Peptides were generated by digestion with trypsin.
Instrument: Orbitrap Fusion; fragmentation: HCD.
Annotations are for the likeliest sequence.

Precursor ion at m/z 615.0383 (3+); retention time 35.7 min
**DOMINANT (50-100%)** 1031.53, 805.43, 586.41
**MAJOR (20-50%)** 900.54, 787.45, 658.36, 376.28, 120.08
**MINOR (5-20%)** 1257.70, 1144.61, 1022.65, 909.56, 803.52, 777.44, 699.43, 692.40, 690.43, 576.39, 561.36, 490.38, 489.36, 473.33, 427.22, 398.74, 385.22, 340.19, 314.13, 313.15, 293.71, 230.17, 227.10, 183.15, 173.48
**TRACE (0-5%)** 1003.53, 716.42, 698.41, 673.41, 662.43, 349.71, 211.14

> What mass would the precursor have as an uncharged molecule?
Result 1842.093 Da; calc: (m/z − 1.00728) × 3.

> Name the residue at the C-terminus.
Lysine, i.e. K.

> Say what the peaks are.
120.08 F immonium, 183.15 int(LP-CO), 211.14 int(LP), 227.10 int(PE), 230.17 cleaved tag, 293.71 y3(2+), 340.19 int(PEL), 376.28 y1, 489.36 y2, 586.41 y3, 658.36 b4, 777.44 a5, 805.43 b5, 1003.53 a7, 1031.53 b7, 1144.61 b8, 1257.70 b9

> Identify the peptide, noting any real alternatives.
#1 [+229.1629]-IEGEFPELLPIK[+229.1629] - very strong, 99%

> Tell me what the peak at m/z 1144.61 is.
The annotation at m/z 1144.61 is b8, which stands for the first 8 residues (IEGEFPEL), charge 1+.

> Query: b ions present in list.
b4, b5, b7, b8 and b9.

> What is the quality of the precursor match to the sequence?
Compared with the calculated m/z (615.0376), the error amounts to +1.2 ppm.

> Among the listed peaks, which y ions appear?
y1, y2 and y3.